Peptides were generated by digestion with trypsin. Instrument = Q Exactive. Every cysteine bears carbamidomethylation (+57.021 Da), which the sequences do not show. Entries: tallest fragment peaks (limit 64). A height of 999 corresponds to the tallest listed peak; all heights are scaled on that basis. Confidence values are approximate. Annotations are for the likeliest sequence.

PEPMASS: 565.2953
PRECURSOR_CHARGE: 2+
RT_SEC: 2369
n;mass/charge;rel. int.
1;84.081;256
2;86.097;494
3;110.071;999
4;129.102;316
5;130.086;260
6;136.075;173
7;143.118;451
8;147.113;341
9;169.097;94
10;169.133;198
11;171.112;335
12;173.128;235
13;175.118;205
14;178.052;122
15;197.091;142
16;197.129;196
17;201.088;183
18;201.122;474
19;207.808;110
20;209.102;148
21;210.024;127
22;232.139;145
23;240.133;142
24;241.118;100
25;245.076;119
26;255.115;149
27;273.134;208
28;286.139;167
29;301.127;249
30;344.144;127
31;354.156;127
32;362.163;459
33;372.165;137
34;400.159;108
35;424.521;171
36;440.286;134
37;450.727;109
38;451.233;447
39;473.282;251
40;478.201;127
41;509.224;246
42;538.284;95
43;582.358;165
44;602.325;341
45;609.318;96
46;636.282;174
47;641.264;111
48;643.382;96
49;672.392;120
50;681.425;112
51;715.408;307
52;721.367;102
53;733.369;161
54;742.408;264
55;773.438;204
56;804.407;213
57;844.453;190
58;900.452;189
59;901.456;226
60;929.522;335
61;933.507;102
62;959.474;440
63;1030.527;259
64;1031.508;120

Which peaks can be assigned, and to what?
86.097 -> L/I immonium | 143.118 -> a2+ | 171.112 -> b2+ | 175.118 -> y1+ | 232.139 -> y2+ | 286.139 -> b3+ | 473.282 -> y4+ | 602.325 -> y5+ | 715.408 -> y6+ | 844.453 -> y7+ | 959.474 -> y8+

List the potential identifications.
VADELELQGR - almost certain
Likely co-fragmented peptide: HYAHVDAPGHADYIK, 3+, precursor 565.27. Ions: 147.113 -> y1+ | 301.127 -> b2+ | 372.165 -> b3+ | 509.224 -> b4+ | 538.284 -> y4+ | 609.318 -> y5+ | 900.452 -> y8+